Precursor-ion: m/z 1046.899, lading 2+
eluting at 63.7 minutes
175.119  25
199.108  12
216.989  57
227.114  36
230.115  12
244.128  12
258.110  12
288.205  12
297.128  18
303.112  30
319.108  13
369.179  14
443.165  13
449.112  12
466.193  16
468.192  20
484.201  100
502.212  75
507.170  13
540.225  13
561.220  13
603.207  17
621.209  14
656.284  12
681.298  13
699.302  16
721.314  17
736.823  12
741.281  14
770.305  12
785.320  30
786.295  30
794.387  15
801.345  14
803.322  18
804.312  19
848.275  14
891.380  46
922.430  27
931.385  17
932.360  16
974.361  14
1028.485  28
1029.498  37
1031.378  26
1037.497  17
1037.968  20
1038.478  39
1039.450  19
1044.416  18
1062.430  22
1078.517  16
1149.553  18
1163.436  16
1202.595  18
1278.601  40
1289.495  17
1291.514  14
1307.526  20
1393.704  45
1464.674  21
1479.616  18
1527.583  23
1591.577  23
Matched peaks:
| m/z | ion |
|---|---|
| 297.128 | y2 |
| 468.192 | y5 |
| 786.295 | y9 |
| 974.361 | y11 |
| 1031.378 | y12 |
| 1591.577 | y18 |
| 502.212 | b4 |
| 656.284 | b6 |
| 803.322 | b7 |
| 931.385 | b9 |
| 1062.430 | b10 |
| 1307.526 | b13 |
| 1527.583 | y18-CH4SO |
| 369.179 | b3-H2O |
| 484.201 | b4-H2O |
| 785.320 | b7-H2O |
| 1044.416 | b10-H2O |
| 1289.495 | b13-H2O |
| 804.312 | b17-H2O^2 |
| 303.112 | internal GGMG |
| 319.108 | internal GGGM[Oxidation] |
| 561.220 | internal PGM[Oxidation]GAM |
Best match: EEKDPGM[Oxidation]GAMGGMGGGM[Oxidation]GGGMF
ID confidence: good, 85%
PTMs: oxidation on M7 and oxidation on M17
Theoretical neutral mass: 2091.7828 Da
Intensity explained: 40%
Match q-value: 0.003
Protein: 60 kDa heat shock protein, mitochondrial (Hspd1, P63038)
Neutral mass: 2091.783 Da

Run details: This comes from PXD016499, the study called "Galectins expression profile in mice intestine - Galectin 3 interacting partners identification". Sample from Mus musculus. Recorded for this sample: strain: C57BL/6; material: jejunum enterocytes. The peptides come from proteins digested with trypsin. The peptide ions were fragmented by HCD.